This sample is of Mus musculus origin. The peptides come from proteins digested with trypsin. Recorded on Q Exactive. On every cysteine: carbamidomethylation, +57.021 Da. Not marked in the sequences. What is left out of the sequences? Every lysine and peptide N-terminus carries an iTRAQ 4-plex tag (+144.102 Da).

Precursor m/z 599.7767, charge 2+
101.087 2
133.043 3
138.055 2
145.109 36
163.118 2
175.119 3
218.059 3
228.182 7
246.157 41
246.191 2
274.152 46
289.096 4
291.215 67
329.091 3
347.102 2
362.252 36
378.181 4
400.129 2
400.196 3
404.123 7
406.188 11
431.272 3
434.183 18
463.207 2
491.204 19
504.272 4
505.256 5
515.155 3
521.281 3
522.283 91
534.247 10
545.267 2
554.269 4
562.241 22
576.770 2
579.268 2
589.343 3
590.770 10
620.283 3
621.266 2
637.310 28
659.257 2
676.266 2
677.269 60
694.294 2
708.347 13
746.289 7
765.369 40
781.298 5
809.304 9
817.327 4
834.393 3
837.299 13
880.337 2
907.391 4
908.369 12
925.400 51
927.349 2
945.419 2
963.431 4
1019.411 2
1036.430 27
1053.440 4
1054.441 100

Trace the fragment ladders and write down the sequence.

The precursor m/z of 599.7767 at charge 2+ translates to a neutral mass of 1197.539 Da.

Starting from water plus a proton (19.018), the y series reads from the C-terminus:
y1 291.215: +272.197 = K(+144.10)
y2 362.252: +71.037 = A
y3 522.283: +160.031 = C(+57.02)
y4 637.310: +115.027 = D
y5 708.347: +71.037 = A
y6 765.369: +57.022 = G
y7 925.400: +160.031 = C(+57.02)
Last y ion to MH+: 273.15 = E with the terminal +144.10

From the N-terminus, the b series, with one proton (1.007) as its origin:
b1 274.152: +273.145 = E with the terminal +144.10
b2 434.183: +160.031 = C(+57.02)
b3 491.204: +57.021 = G
b4 562.241: +71.037 = A
b5 677.269: +115.028 = D
b6 837.299: +160.030 = C(+57.02)
How far from the last b ion to MH+ minus water? 343.24 = perhaps A + K(+144.10) (order unknown)

Sequence matched: ECGADCAK (theoretical mass 1197.536 Da).

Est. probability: 99%
Fragment matches:
| m/z | ion |
|---|---|
| 522.283 | y3 |
| 291.215 | y1 |
| 677.269 | b5 |
| 925.400 | y7 |
| 274.152 | b1 |
| 246.157 | a1 |
| 765.369 | y6 |
| 362.252 | y2 |
| 145.109 | intact tag |
| 637.310 | y4 |
| 562.241 | b4 |
| 491.204 | b3 |
| 434.183 | b2 |
| 708.347 | y5 |
| 837.299 | b6 |
| 908.369 | y7-NH3 |
| 406.188 | a2 |
| 534.247 | a4 |
| 590.770 | precursor-H2O^2+ |
| 809.304 | a6 |
| 404.123 | internal CGAD |
| 505.256 | y3-NH3 |
| 289.096 | internal CGA |
| 907.391 | y7-H2O |
| 504.272 | y3-H2O |
| 133.043 | imm C(cam) |
| 620.283 | y4-NH3 |
| 218.059 | internal CG |
| 659.257 | b5-H2O |
| 347.102 | internal ADC |
| 463.207 | y7^2+ |